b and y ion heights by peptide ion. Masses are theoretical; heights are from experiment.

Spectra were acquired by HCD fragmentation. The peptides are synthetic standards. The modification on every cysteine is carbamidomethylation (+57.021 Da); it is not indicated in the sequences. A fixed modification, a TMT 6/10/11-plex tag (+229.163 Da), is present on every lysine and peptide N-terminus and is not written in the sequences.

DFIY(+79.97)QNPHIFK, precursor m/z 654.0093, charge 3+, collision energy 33
345.197 18 b1
376.276 24 y1
387.247 26 y4^2
435.774 80 y5^2
492.266 9 b2
492.795 3 y6^2
523.344 100 y2
556.824 1 y7^2
605.350 25 b3
636.428 90 y3
662.800 48 b8^2
678.339 4 y8^2
719.342 12 b9^2
734.881 2 y9^2
773.487 15 y4
792.876 3 b10^2
808.415 5 y10^2
848.379 11 b4
870.540 12 y5
976.438 10 b5
984.583 2 y6
1090.481 38 b6

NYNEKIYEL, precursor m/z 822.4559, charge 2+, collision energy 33
344.213 23 b1
424.208 2 y3
507.276 12 b2
554.314 46 b5^2
610.856 67 b6^2
621.319 8 b3
692.387 67 b7^2
750.362 14 b4
756.909 100 b8^2
894.550 13 y5
1023.592 4 y6
1107.620 2 b5
1137.635 10 y7
1220.704 3 b6
1300.699 10 y8

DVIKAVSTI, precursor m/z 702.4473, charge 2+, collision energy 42
132.102 3 y1
233.150 8 y2
345.197 100 b1
444.266 76 b2
457.807 66 b4^2
493.326 94 b5^2
542.860 54 b6^2
557.350 58 b3
586.376 33 b7^2
636.900 7 b8^2
847.545 17 y6
914.608 7 b4
960.629 9 y7
985.645 5 b5
1059.698 6 y8
1084.713 2 b6

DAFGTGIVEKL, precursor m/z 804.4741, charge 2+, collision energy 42
345.197 100 b1
416.234 63 b2
489.360 37 y2
563.303 30 b3
618.402 25 y3
620.324 20 b4
717.471 20 y4
721.372 14 b5
738.927 4 b10^2
778.393 43 b6
830.555 4 y5
887.576 9 y6
891.477 27 b7
988.624 3 y7
990.546 13 b8
1045.646 7 y8
1119.588 9 b9
1192.714 4 y9
1263.751 5 y10